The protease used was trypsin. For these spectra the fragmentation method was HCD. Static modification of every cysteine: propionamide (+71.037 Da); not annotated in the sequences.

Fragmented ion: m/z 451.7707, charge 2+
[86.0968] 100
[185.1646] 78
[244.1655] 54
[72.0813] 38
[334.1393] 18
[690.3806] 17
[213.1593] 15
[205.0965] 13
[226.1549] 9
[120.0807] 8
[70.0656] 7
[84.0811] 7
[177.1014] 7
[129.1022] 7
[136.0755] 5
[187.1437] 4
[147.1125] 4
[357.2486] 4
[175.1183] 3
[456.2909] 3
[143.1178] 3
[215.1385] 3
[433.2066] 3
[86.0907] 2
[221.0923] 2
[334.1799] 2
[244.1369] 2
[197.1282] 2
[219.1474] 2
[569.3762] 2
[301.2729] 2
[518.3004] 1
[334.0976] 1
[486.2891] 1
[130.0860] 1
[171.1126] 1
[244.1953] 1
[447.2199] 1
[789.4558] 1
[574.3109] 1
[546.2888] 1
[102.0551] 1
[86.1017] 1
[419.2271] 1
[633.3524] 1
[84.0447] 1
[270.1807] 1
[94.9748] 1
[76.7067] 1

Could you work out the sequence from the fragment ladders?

The uncharged mass of the precursor at m/z 451.7707 (2+) is 901.527 Da.

y series, reading in from the C-terminus, initial value water plus a proton (19.018):
y1 147.1125: +128.0947 = K
y2 244.1655: +97.0530 = P
y3 357.2486: +113.0831 = L/I
y4 486.2891: +129.0405 = E
y6 690.3806: +204.0915 = possibly F + G
y7 789.4558: +99.0752 = V
Taking the last y ion from MH+ leaves 113.08 = L/I

For the b series, read from the N-terminus and start from a proton (1.007):
b2 213.1593: +212.1520 = possibly L/I + V
b3 270.1807: +57.0214 = G
b5 546.2888: +276.1081 = possibly E + F
Gap from the last b ion to MH+ - H2O: 338.23 = a gap, left open

b 270.1807 plus y 486.2891 differs from the neutral mass plus two protons by 147.07 = F

The matched peptide reads LVGFEIPK and has a calculated mass of 901.527 Da. These steps cannot tell L from I.

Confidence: secure
Peak labels: {"70.0656": "imm. P", "72.0813": "imm. V", "84.0447": "imm. E-H2O", "84.0811": "imm. K-NH3", "86.0968": "imm. L/I", "102.0551": "imm. E", "120.0807": "imm. F", "129.1022": "y1-H2O", "130.0860": "y1-NH3", "147.1125": "y1", "177.1014": "int. GF-CO", "185.1646": "a2", "205.0965": "int. GF", "213.1593": "b2", "226.1549": "y2-H2O", "244.1655": "y2", "270.1807": "b3", "334.1393": "int. GFE", "357.2486": "y3", "433.2066": "int. VGFE", "447.2199": "int. GFEI", "486.2891": "y4", "546.2888": "b5", "690.3806": "y6", "789.4558": "y7"}